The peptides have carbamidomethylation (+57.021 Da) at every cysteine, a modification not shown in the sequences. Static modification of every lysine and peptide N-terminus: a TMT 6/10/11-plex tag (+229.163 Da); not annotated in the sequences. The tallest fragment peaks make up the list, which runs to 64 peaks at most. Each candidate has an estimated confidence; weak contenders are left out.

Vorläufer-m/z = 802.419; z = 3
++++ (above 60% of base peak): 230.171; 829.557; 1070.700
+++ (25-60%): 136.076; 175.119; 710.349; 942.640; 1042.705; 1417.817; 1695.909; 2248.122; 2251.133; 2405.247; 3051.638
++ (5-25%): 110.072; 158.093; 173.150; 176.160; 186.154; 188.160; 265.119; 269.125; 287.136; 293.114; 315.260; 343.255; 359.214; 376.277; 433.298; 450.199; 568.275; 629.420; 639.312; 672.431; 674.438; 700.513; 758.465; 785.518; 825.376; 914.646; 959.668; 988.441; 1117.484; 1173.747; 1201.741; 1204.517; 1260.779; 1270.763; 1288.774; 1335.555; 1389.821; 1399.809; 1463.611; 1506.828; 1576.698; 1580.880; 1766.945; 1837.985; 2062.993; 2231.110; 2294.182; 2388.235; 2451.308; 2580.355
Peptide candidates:
1. LKEIQMSEYDAATYER: 0.99
Molecular formula: C100[13C]8H171N23[15N]2O34S | Share of listed intensity explained: 76% | Bonds covered: 13 of 15 | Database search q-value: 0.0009 | Residues whose order the peaks leave open: T13-E15
Peak annotations: 136.076 [Imm-Y] | 158.093 [y1-NH3] | 175.119 [y1] | 230.171 [whole tag] | 265.119 [int. TY] | 287.136 [y2-NH3] | 293.114 [int. EY] | 315.260 [a1] | 343.255 [b1] | 450.199 [y3-NH3] | 568.275 [y4] | 639.312 [y5] | 700.513 [b2] | 710.349 [y6] | 825.376 [y7] | 829.557 [b3] | 914.646 [a4] | 942.640 [b4] | 988.441 [y8] | 1042.705 [a5] | 1070.700 [b5] | 1117.484 [y9] | 1173.747 [a6] | 1201.741 [b6] | 1204.517 [y10] | 1260.779 [a7] | 1270.763 [b7-H2O] | 1288.774 [b7] | 1335.555 [y11] | 1389.821 [a8] | 1399.809 [b8-H2O] | 1417.817 [b8] | 1463.611 [y12] | 1576.698 [y13] | 1580.880 [b9] | 1695.909 [b10] | 1766.945 [b11] | 1837.985 [b12] | 2062.993 [y15] | 2405.247 [parent]

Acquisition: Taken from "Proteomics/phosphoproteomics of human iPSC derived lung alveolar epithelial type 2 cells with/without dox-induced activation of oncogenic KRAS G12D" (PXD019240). Sample origin: Homo sapiens. The sample: strain: iPSC line with NKX2-1 GFP and SFTPC tdTomato reporters; material: iPSC-derived alveolar epithelial type 2 cells; genotype: doxycycline-inducible KRAS G12D in AAVS1; extract: whole proteome; tmt mix: doxycycline vs vehicle. The proteins underwent trypsin digestion. The data come from Q Exactive HF-X. Where isotope peaks gave a fragment's charge, it was converted to its singly charged m/z.